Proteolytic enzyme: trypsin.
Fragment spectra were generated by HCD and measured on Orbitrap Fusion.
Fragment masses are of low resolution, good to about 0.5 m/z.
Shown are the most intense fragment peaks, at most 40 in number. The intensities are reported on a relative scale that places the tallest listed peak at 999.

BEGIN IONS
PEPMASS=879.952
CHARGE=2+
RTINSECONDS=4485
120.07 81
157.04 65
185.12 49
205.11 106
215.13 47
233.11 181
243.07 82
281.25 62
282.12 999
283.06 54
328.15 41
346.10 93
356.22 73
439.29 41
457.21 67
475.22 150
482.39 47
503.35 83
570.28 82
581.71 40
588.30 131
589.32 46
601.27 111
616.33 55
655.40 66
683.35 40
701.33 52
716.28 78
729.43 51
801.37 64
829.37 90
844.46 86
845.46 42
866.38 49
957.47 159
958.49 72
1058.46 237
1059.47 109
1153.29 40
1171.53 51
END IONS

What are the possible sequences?
TMLELITQLDGFDPR[+10.0083], 99%

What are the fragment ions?
mz,ion
185.12,y1
282.12,y2
601.27,y5
716.28,y6
829.37,y7
957.47,y8
1058.46,y9
1171.53,y10
233.11,b2
346.10,b3
475.22,b4
588.30,b5
701.33,b6
215.13,b2-H2O
328.15,b3-H2O
457.21,b4-H2O
570.28,b5-H2O
683.35,b6-H2O
205.11,a2
120.07,imm(F)
589.32,b5 isotope
958.49,y8 isotope
1059.47,y9 isotope

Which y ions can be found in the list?
y1, y2, y5, y6, y7, y8, y9 and y10.

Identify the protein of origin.
26S proteasome regulatory subunit 7 homolog (RPT1, P33299), residues 332 to 346.

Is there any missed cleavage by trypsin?
No missed sites.